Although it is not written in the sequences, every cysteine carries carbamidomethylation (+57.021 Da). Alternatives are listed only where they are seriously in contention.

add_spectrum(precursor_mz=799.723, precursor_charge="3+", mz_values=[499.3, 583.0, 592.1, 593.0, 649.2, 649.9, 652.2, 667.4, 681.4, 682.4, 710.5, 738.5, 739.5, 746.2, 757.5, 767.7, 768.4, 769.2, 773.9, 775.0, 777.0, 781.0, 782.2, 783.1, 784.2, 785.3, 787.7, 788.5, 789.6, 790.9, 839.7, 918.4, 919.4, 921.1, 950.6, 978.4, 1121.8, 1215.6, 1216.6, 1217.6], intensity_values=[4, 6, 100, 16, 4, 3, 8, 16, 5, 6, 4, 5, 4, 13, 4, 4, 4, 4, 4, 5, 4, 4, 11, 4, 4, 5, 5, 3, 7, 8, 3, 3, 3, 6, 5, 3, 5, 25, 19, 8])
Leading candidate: RAAAEPASTSSAN(+0.98)GSGPGGAAAERPR (60%)
Observed mass: 2396.147 Da
Peak annotations: 592.1 y13^2, 499.3 b5, 667.4 b7, 1215.6 b13, 757.5 b17^2, 921.1 b22^2, 681.4 y6-18, 682.4 y6-17, 1216.6 b13 isotope

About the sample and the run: Taxon: Chlamydomonas reinhardtii. Experimental condition: run type: fraction series; strain: UTEX 2337 (cell wall-less); material: whole cells; extract: nuclear extract (CelLytic PN kit); method: size exclusion fractionation (BioSep-SEC-s4000), Orbitrap Fusion; fraction: 27. The digest was prepared with trypsin. MS2 resolution: low (0.5 m/z tolerance).